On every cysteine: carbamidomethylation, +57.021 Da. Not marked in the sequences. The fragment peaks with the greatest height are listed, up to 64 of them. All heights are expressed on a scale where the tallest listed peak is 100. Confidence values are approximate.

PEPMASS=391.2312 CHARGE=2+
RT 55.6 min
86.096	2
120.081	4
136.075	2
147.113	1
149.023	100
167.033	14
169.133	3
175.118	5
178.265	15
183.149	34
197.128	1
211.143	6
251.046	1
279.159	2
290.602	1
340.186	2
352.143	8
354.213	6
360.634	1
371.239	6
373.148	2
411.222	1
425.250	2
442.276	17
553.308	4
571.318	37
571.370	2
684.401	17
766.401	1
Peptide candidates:
* PIEAPVR: 0.99
Modified residues: none | Chemical formula: C35H60N10O10 | Mass error: -2.0 ppm | Backbone bonds with an ion: 5 of 6 | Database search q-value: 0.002 | Observed mass: 780.448 Da
Fragment matches: 86.096 immonium L/I | 169.133 internal PV-CO | 175.118 y1 | 183.149 a2 | 197.128 internal PV | 211.143 b2 | 340.186 b3 | 354.213 y3-NH3 | 371.239 y3 | 411.222 b4 | 425.250 y4-NH3 | 442.276 y4 | 553.308 y5-H2O | 571.318 y5 | 684.401 y6

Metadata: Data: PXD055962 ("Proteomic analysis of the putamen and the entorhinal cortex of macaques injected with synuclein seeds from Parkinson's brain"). Baboons were injected in the striatum with small or large alpha-synuclein proteopathic seeds purified from Parkinson's disease brains to study prion-like spreading in primates. Proteomics of the putamen (local) and entorhinal cortex (distant) was performed to assess temporal and spatial responses to seed injection. Sample details: organism: Papio (baboon). The peptides result from digestion with trypsin. The mass spectrometer used was Orbitrap Fusion Lumos, with HCD as the fragmentation method.